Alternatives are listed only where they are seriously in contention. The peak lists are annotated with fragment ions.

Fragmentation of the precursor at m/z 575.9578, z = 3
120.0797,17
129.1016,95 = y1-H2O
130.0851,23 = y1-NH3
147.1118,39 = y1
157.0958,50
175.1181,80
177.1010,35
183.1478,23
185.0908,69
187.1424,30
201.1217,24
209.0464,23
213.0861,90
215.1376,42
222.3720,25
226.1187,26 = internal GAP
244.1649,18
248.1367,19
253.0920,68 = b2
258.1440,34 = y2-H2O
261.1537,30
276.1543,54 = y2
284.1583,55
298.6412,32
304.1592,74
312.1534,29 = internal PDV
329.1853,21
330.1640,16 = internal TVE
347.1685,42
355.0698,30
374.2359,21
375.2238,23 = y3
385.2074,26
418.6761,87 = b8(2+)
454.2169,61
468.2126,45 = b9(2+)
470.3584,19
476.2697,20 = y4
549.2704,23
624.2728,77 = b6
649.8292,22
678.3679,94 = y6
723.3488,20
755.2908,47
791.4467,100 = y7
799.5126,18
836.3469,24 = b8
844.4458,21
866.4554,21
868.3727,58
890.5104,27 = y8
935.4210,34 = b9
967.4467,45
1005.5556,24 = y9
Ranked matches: {"HDKDGAPDVITTTVEK": "99%"}
PTMs: none; Chemical formula: C73H120N20O28; Precursor mass error: -3.8 ppm; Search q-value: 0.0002; Observed mass: 1724.852 Da; Residues the ladder does not order: H1-D2, K3-A6

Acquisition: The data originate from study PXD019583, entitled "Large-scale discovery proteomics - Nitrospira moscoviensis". The material is from Nitrospira moscoviensis. The sample: run type: fraction series; strain: M-1; genome: NZ_CP011801.1; material: cells; medium: NOB mineral salts medium with nitrite; setting: membrane bioreactor, steady state; extract: soluble protein fraction, high pH reversed-phase fractionated; fraction: high pH fraction 2. Peptides were produced with trypsin as the protease. The measurements were made on Q Exactive.